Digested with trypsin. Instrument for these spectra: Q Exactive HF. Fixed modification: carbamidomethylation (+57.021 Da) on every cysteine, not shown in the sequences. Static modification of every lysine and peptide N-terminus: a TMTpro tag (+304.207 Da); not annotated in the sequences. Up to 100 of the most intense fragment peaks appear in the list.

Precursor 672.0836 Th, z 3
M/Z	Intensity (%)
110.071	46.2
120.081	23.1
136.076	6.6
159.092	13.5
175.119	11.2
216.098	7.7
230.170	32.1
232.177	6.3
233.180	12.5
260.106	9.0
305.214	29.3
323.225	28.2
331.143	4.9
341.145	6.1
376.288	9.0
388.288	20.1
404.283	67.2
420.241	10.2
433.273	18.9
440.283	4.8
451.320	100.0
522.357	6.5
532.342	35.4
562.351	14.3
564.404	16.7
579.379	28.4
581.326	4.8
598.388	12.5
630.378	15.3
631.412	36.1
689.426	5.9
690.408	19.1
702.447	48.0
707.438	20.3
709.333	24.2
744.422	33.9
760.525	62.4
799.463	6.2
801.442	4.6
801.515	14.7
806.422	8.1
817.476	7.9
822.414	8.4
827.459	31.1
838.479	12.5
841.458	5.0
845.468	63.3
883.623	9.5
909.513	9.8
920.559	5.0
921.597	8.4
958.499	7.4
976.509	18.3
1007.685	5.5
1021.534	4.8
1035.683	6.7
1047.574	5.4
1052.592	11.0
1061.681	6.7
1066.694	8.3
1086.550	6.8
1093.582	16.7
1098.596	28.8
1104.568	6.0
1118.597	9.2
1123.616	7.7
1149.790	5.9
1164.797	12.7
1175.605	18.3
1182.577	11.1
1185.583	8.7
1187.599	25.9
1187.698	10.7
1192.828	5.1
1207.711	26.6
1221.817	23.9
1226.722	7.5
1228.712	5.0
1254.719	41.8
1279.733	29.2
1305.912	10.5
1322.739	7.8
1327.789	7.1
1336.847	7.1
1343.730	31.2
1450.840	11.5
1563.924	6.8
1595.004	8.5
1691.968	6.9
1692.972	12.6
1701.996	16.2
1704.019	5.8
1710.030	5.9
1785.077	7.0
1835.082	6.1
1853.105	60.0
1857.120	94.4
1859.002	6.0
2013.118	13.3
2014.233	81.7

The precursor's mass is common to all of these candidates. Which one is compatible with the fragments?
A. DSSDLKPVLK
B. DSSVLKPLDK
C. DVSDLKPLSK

A, that is, DSSDLKPVLK. Matches among the b and y ions: 12 for A, 4 for B and 4 for C.

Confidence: 98%
Matched peaks: {"305.214": "intact tag", "420.241": "b1+", "451.320": "y1+", "532.342": "y9+++", "564.404": "y2+", "709.333": "b4+", "760.525": "y4+", "822.414": "b5+", "1192.828": "y5+", "1226.722": "a6+", "1254.719": "b6+", "1305.912": "y6+", "1450.840": "b8+", "1563.924": "b9+", "1595.004": "y9+", "2014.233": "precursor+"}